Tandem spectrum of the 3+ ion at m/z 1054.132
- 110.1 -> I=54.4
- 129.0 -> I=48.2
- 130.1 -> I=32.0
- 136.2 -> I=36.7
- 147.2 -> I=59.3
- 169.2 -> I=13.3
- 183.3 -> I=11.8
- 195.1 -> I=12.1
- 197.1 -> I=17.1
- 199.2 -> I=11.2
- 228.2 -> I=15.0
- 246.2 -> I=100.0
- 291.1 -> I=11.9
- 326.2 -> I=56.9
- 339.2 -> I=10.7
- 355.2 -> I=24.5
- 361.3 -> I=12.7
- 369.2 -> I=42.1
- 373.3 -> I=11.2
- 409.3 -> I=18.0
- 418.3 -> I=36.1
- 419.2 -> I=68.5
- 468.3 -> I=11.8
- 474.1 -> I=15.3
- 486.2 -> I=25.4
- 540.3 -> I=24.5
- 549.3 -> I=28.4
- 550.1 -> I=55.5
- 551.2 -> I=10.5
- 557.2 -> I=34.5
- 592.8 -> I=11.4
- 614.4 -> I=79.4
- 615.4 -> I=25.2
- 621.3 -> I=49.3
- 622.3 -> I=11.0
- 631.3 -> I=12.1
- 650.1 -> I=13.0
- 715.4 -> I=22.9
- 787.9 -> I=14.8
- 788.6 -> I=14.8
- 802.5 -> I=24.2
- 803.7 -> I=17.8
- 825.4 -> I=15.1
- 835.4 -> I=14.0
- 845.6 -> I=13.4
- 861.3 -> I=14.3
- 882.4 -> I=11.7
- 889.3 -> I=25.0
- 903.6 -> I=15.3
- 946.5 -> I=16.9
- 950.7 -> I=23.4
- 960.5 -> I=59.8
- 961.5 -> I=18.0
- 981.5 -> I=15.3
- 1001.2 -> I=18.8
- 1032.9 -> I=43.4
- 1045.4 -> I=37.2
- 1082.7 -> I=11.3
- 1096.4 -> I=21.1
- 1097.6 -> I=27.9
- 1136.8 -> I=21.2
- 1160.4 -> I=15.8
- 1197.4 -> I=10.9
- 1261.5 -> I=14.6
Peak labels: 110.1 (imm H), 136.2 (imm Y), 147.2 (y1), 228.2 (y2-18), 246.2 (y2), 291.1 (b2), 361.3 (y3), 418.3 (y4), 419.2 (b3), 474.1 (b8^2), 549.3 (y11^2), 550.1 (b4), 551.2 (b4+i), 592.8 (y12^2), 614.4 (y6), 615.4 (y6+i), 621.3 (b5), 622.3 (b5+i), 631.3 (b11^2), 650.1 (y13^2), 715.4 (y7), 787.9 (y15^2), 802.5 (y8), 845.6 (y16^2), 861.3 (a7), 882.4 (b24^3), 889.3 (b7), 903.6 (y9), 946.5 (b8), 950.7 (y18^2), 960.5 (y10), 961.5 (y10+i), 1001.2 (y19^2), 1032.9 (b18^2), 1045.4 (b9), 1097.6 (y11), 1136.8 (y22^2), 1160.4 (b10), 1261.5 (b11)
Leading candidate: C(pyrocam)M(ox)QMAMHGVDTPIDYLNSHGTSTPVGDVK
Estimated probability: 85%
Could also be: something else, probability 15%
Monoisotopic mass: 3159.3770 Da; Matched intensity: 69%; Bonds covered: 24 of 28; Residues whose order the peaks leave open: C1-M2, M6-H7, P12-I13, Y15-L16

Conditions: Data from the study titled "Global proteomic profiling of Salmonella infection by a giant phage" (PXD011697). The biological material was derived from Salmonella phage SPN3US. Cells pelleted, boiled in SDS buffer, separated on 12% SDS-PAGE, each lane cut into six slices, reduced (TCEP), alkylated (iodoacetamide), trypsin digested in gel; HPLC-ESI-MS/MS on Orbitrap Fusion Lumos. Sample conditions: material: cells; medium: M9CA medium with glucose. Digestion enzyme: trypsin. Recorded on Orbitrap Fusion Lumos. Fragment tolerance: 0.5 m/z.